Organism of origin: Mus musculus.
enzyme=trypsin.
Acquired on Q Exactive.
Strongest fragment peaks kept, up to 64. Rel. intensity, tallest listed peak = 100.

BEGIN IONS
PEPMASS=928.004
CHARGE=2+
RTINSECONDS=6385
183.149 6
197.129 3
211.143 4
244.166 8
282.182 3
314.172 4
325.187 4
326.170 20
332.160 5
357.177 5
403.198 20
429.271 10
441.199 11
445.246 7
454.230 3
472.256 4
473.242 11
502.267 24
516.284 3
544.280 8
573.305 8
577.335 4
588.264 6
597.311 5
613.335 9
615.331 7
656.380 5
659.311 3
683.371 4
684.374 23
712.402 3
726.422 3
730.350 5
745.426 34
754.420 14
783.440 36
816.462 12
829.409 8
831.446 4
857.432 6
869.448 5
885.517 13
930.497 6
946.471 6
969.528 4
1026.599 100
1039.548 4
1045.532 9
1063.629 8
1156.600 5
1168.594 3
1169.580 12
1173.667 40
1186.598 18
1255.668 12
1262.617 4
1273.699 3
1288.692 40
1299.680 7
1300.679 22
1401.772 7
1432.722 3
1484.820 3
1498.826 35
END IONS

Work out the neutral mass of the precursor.
Neutral mass = 2 × (m/z − 1.00728) = 1853.993 Da.

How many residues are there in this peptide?
18 residues.

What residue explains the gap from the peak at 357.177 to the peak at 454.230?
Gap 97.053: proline (P), residue mass 97.053.

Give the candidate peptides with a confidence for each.
AAVDPIDFPLAPAYAVPK
Confidence: 0.99

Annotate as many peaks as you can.
244.166  y2
577.335  y5
745.426  y7
816.462  y8
1026.599  y10
1173.667  y11
1288.692  y12
1401.772  y13
1498.826  y14
357.177  b4
454.230  b5
829.409  b8
1039.548  b10
183.149  PI-CO internal
197.129  VP internal
211.143  PI internal
282.182  PLA internal
326.170  DPI internal
332.160  PAY internal
403.198  APAY internal
441.199  DPID internal
473.242  PIDF internal
502.267  PAYAV internal
613.335  PLAPAY internal

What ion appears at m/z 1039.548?
The peak at m/z 1039.548 is assigned to b10, which represents the first 10 residues (AAVDPIDFPL), charge 1+.

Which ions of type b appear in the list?
b4, b5, b8 and b10.

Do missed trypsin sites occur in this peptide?
None present.